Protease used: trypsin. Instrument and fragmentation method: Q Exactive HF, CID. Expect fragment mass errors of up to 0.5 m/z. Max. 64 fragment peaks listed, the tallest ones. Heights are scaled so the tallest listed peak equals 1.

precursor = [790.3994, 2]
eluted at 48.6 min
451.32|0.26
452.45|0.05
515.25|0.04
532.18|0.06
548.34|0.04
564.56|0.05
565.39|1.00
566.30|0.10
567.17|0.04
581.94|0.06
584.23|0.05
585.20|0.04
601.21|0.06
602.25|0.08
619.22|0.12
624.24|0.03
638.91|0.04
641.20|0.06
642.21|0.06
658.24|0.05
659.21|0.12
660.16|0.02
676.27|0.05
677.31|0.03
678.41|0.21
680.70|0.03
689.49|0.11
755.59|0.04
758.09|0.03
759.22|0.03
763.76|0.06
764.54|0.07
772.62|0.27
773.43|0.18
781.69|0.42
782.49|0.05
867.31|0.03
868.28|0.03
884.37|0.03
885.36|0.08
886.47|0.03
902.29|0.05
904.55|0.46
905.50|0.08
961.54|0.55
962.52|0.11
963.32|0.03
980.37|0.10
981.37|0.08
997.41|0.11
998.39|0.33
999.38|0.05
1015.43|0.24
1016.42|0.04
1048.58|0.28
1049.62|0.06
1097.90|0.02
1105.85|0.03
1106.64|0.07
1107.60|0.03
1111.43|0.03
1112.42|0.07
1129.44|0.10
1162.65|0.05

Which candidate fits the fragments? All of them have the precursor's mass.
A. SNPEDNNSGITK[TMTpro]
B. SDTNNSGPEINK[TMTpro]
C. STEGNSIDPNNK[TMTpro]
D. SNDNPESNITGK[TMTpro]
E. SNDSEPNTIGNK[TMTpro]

(B)

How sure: secure
Matched peaks:
451.32	y_1
452.45	y_1 M+1
515.25	b_5-NH3
532.18	b_5
548.34	y_2-NH3
565.39	y_2
566.30	y_2 M+1
601.21	b_6-H2O
602.25	b_6-NH3
619.22	b_6
658.24	b_7-H2O
659.21	b_7-NH3
660.16	b_7-NH3 M+1
676.27	b_7
677.31	b_7 M+1
678.41	y_3
689.49	y_10++
781.69	precursor-H2O++
884.37	b_9-H2O
885.36	b_9-NH3
902.29	b_9
904.55	y_5
905.50	y_5 M+1
961.54	y_6
962.52	y_6 M+1
997.41	b_10-H2O
998.39	b_10-NH3
999.38	b_10-NH3 M+1
1015.43	b_10
1016.42	b_10 M+1
1048.58	y_7
1049.62	y_7 M+1
1111.43	b_11-H2O
1112.42	b_11-NH3
1129.44	b_11
1162.65	y_8